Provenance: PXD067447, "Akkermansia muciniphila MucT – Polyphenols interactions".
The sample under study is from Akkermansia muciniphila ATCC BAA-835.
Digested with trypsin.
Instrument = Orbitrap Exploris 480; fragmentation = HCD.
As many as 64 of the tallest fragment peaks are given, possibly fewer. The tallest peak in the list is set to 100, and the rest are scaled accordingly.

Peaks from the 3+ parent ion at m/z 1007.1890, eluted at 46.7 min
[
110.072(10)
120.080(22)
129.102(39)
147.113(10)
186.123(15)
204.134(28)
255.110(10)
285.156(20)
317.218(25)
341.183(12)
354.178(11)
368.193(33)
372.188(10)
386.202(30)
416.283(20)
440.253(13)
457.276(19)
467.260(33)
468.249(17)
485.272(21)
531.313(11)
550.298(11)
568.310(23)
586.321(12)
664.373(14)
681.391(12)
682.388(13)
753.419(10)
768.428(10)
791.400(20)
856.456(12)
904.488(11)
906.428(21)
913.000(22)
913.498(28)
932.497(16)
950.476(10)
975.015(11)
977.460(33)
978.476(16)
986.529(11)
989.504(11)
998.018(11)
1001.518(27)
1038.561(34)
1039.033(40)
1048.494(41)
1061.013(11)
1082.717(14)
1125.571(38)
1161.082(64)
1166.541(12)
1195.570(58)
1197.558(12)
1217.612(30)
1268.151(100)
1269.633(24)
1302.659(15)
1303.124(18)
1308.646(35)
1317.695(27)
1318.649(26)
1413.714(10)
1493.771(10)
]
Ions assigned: 147.113 is y1; 204.134 is y2; 317.218 is y3; 416.283 is y4; 531.313 is y5; 791.400 is y7; 906.428 is y8; 977.460 is y9; 1048.494 is y10; 1195.570 is y11; 1308.646 is y12; 1493.771 is y14; 932.497 is y17^2; 1125.571 is y20^2; 1161.082 is y21^2; 1217.612 is y22^2; 1268.151 is y23^2; 1317.695 is y24^2; 285.156 is b3; 386.202 is b4; 485.272 is b5; 586.321 is b6; 1413.714 is b13; 856.456 is b16^2; 913.000 is b17^2; 986.529 is b18^2; 129.102 is y1-18; 186.123 is y2-18; 368.193 is b4-18; 467.260 is b5-18; 468.249 is b5-17; 568.310 is b6-18; 681.391 is b7-18; 682.388 is b7-17; 753.419 is b8-17; 904.488 is b17-17^2; 457.276 is a5; 1001.518 is precursor-17^3; 341.183 is int. PDK; 372.188 is int. GNTV; 120.080 is F immonium; 913.498 is b17^2 isotope
Peptide call: LGNTVTIAC[Propionamide]PDKELGKLFAADMEDVLGK, likely, 70%
Observed mass: 3018.545 Da